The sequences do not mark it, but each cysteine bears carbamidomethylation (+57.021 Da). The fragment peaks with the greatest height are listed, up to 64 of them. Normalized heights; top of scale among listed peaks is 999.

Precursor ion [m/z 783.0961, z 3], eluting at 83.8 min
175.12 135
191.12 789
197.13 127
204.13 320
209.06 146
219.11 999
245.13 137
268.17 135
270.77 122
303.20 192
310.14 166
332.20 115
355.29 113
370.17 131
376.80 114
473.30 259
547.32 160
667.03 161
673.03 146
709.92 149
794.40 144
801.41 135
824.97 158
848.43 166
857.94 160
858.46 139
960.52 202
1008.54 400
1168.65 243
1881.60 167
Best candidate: AFLPGSQIDLHPVRDLDGLVGK
Assignment confidence: 90%
Modifications: none
Molecular formula: C106H171N29O31
Theoretical neutral mass: 2346.2696 Da
Explained intensity: 57%
Bond coverage: 6 of 21
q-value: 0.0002
Taxon: Nitrospira moscoviensis
Order not fixed by the main ion series: A1-F2, P4-H11, P12-D17, G18-L19, G21-K22
Explained peaks:
175.12 135 ?
191.12 789 a2
197.13 127 internal-PV
204.13 320 y2
209.06 146 ?
219.11 999 b2
245.13 137 ?
268.17 135 internal-LPG
270.77 122 ?
303.20 192 y3
310.14 166 ?
332.20 115 b3
355.29 113 ?
370.17 131 internal-PGSQ
376.80 114 ?
473.30 259 y5
547.32 160 ?
667.03 161 ?
673.03 146 ?
709.92 149 ?
794.40 144 ?
801.41 135 ?
824.97 158 ?
848.43 166 ?
857.94 160 ?
858.46 139 ?
960.52 202 ?
1008.54 400 y19++
1168.65 243 y11
1881.60 167 ?

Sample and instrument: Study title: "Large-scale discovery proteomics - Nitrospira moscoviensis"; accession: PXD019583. The sample analysed here came from Nitrospira moscoviensis. Sample details: run type: fraction series; strain: M-1; genome: NZ_CP011801.1; material: cells; medium: NOB mineral salts medium with nitrite; setting: membrane bioreactor, steady state; extract: soluble protein fraction, high pH reversed-phase fractionated; fraction: high pH fraction 7. enzyme=trypsin. Measured on Q Exactive.